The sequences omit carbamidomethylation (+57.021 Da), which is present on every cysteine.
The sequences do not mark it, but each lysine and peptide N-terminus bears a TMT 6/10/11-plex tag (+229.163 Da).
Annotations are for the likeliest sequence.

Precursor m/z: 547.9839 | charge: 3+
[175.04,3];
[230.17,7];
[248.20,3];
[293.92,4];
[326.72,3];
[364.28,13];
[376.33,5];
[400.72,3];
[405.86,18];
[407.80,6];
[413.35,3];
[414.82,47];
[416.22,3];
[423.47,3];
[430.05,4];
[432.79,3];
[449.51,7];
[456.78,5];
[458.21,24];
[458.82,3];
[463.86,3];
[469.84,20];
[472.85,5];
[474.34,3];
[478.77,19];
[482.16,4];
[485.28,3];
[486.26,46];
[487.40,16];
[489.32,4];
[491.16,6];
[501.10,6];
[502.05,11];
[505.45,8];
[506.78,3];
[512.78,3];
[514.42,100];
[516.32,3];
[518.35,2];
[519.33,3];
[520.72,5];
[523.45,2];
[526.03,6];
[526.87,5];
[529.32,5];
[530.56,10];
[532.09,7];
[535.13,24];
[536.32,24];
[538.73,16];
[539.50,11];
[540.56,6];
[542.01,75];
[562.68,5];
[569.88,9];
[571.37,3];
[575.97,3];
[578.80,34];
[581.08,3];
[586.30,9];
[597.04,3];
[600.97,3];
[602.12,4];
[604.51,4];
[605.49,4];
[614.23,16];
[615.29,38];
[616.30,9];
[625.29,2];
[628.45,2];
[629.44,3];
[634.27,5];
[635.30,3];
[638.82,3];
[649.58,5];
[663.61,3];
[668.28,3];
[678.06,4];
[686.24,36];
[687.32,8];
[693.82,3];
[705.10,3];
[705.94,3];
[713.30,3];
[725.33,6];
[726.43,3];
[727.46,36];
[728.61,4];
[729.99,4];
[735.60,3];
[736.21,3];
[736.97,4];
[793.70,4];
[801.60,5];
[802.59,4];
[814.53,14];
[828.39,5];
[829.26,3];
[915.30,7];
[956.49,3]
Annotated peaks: y1 +R (175.04); y4 +PTL (486.26); y5 +E (615.29); y6 +A (686.24); y7 +Q (814.53); y8 2+ +T (458.21); b4 (614.23); b5 +L (727.46); b5 2+ (364.28); b6 +T (828.39); b6 2+ (414.82); b7 +Q (956.49); b7 2+ (478.77); b8 2+ +A (514.42); b9 2+ +E (578.80); b6-H2O 2+ (405.86); b7-H2O 2+ (469.84); b8-H2O 2+ (505.45); b9-H2O 2+ (569.88); a4 (586.30); prec-H2O 3+ (542.01); y4 M+1 (487.40); y5 M+1 (616.30); y6 M+1 (687.32); b5 M+1 (728.61); b6 M+1 (829.26)
Best hit: AAEILTQAEPTLR
How sure: near certain
Mass error: -0.1 ppm
Bonds covered: 7 of 12
Species: Paratrimastix pyriformis
Stretches of unproven order: A1-I4, P10-L12

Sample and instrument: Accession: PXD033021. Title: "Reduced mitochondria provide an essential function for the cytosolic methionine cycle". Taxon: Paratrimastix pyriformis. The sample: material: cells; tmt channels: differential centrifugation subcellular fractions (LOPIT). Proteins were cut into peptides with trypsin. These are CID spectra acquired on Orbitrap Fusion. Low-resolution MS/MS; allow 0.5 m/z on fragment masses.